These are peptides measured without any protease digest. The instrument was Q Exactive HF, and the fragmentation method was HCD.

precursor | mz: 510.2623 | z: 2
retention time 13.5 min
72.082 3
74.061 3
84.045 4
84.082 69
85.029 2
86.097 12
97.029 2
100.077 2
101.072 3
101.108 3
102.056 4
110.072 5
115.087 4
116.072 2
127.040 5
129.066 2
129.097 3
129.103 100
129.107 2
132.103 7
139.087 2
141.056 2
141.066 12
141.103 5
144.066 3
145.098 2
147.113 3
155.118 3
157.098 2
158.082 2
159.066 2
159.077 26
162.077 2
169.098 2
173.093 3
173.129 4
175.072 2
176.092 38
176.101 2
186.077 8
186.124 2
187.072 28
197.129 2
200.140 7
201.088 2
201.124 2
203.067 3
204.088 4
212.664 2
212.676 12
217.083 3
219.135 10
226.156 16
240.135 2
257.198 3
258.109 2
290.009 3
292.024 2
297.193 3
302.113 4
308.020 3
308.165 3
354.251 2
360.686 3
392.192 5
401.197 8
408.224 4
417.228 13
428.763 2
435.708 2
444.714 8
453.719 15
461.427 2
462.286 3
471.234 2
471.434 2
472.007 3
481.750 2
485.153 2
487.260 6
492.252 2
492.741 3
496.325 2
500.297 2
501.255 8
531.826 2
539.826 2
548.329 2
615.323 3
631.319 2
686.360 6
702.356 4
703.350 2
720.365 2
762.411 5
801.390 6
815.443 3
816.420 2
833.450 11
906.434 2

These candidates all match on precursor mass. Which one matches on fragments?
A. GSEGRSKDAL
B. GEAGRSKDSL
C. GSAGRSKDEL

Chosen: B (GEAGRSKDSL). How many b and y ions match? 4 for A, 13 for B and 3 for C.

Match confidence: secure
Peak labels: imm K-NH3 (84.08) | b2 (187.07) | a2 (159.08) | y8²⁺ (417.23) | imm L/I (86.10) | y8 (833.45) | y2 (219.14) | b8²⁺ (401.20) | b9²⁺ (444.71) | p-H2O²⁺ (501.26) | y1 (132.10) | b7 (686.36) | b8 (801.39) | y7 (762.41) | b8-H2O²⁺ (392.19) | imm E (102.06) | imm E-H2O (84.05) | y8-H2O²⁺ (408.22) | y8-H2O (815.44) | imm K (101.11) | y2-H2O (201.12) | b3 (258.11) | y9²⁺ (481.75) | y8-NH3 (816.42) | b9-H2O²⁺ (435.71) | b5 (471.23)